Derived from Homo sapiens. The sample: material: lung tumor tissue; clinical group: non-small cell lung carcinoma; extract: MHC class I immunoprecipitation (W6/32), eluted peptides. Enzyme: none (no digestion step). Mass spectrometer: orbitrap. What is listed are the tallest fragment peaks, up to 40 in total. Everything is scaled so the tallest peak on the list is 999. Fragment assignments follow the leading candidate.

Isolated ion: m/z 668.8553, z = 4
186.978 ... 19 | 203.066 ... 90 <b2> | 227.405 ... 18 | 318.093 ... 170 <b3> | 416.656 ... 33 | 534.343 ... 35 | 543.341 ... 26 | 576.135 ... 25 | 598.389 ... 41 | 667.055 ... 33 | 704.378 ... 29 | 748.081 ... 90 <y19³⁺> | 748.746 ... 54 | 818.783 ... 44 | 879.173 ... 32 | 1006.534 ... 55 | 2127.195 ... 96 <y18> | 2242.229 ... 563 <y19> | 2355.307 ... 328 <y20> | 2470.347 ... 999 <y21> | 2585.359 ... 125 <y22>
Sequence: SDDLDEAAKEFQEKHKKEVGKLK - tentative
Measured neutral mass: 2671.392 Da